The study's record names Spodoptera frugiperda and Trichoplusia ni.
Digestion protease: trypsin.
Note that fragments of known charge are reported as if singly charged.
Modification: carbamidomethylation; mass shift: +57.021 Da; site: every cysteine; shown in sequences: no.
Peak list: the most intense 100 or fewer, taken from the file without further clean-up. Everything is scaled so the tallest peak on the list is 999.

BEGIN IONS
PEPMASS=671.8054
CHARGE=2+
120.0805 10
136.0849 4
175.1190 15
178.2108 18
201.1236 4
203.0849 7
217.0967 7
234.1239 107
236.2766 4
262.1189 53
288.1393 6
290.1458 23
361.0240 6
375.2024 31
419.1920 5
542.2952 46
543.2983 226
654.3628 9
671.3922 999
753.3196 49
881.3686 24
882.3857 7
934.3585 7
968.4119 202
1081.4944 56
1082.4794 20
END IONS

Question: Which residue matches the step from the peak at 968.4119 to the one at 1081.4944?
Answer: The spacing of 113.0825 matches leucine or isoleucine (L/I), whose residue mass is 113.0841.

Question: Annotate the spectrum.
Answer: y1 +R (175.1190); y2 +N[Deamidated] (290.1458); y3 +E (419.1920); y6 +GNY (753.3196); y7 +Q (881.3686); y8 +S (968.4119); y9 +I (1081.4944); b2 +NF (262.1189); b3 +I (375.2024); a2 (234.1239); internal IS (201.1236); immonium F (120.0805)

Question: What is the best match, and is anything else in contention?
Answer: NFISQGNYEN[Deamidated]R
How sure: 99%

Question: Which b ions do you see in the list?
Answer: b2 and b3.